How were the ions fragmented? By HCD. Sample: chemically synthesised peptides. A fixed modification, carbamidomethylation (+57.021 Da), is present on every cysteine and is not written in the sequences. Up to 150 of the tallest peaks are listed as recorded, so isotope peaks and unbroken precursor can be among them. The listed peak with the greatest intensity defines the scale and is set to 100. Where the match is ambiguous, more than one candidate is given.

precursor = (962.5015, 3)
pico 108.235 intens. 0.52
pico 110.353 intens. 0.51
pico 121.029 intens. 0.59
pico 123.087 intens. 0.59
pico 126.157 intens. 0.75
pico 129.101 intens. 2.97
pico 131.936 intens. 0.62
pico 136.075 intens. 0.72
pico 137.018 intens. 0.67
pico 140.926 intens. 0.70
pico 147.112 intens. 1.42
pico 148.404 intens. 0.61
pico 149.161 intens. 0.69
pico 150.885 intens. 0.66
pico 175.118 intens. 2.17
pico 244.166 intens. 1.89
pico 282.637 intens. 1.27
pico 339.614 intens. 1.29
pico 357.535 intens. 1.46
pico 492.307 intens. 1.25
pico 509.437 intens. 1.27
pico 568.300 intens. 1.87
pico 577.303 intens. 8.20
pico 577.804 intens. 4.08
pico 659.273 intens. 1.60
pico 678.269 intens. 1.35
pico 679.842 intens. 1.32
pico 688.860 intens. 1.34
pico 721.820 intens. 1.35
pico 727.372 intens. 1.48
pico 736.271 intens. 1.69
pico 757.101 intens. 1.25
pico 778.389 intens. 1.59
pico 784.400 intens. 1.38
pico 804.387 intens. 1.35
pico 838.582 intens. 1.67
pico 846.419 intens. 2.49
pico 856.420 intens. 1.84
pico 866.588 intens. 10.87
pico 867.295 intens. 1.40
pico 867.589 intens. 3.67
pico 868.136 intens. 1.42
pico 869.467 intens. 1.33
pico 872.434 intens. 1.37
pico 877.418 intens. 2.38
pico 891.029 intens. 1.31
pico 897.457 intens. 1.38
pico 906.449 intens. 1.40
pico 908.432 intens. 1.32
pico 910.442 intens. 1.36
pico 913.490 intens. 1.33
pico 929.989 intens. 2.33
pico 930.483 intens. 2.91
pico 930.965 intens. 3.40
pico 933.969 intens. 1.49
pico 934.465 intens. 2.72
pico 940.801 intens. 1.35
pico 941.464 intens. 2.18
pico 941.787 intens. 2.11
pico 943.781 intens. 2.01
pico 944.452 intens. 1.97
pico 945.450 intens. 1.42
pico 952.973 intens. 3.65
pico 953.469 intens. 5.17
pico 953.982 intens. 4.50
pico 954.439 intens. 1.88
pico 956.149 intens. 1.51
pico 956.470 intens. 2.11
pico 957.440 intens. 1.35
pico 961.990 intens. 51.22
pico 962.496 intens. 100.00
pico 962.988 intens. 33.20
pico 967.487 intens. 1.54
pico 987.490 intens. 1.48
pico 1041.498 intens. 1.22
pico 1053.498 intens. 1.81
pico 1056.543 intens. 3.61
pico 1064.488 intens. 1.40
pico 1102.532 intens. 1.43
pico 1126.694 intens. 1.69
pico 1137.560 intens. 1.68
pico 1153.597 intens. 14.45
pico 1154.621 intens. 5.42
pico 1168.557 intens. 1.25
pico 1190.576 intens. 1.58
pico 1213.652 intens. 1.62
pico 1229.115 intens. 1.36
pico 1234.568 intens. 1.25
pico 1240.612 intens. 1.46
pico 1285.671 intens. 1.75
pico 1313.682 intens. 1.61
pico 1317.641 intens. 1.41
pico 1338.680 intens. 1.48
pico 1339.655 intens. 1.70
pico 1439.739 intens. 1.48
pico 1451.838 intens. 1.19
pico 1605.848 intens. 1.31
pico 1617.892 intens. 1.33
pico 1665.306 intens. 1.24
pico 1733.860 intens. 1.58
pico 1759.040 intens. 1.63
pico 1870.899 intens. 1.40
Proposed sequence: VLVLSRVVPYCSNNMPPICVQNTPK
Reliability: strong
Modified residues: only the fixed ones
Elemental formula: C126H209N35O36S3
Calculated monoisotopic mass: 2884.4762 Da
Share of listed intensity explained: 43%
Bond coverage: 7 of 24
Order not shown by the fragments: V1-V8, P9-Y10, C11-M15, P17-I18, C19-T23
Marked peaks:
129.101,y_1-18
136.075,imm Y
147.112,y_1
244.166,y_2
568.300,y_10-18^2+
577.303,y_10^2+
577.804,y_10^2+ M+1
736.271,int PYCSNN
838.582,a_8
846.419,y_7
866.588,b_8
867.589,b_8 M+1
906.449,b_16-18^2+
962.496,precursor^3+
1056.543,y_9
1126.694,b_10
1153.597,y_10